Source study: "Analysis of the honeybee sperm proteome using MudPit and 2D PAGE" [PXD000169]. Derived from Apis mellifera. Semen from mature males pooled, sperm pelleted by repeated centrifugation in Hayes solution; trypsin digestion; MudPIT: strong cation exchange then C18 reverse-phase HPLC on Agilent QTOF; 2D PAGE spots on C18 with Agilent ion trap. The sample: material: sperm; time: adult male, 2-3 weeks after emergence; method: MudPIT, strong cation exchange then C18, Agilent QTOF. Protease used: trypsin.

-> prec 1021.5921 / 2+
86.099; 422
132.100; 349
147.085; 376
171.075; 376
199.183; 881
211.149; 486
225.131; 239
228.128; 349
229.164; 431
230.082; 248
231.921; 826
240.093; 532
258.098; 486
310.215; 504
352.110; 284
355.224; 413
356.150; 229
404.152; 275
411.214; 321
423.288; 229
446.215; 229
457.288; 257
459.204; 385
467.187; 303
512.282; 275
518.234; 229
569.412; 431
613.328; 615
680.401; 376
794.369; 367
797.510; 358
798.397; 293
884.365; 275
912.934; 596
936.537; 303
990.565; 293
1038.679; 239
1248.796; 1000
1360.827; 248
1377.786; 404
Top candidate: LLSSTYEPLLENIPLVIK (0.60)
Neutral mass: 2041.170 Da
Matched peaks: a1 at 86.099, a2 at 199.183, int(PLV) at 310.215, y5 at 569.412, y12-H2O 2+ at 680.401, b7 at 794.369, y9 at 1038.679, y11 at 1248.796, y12-NH3 at 1360.827, y12 at 1377.786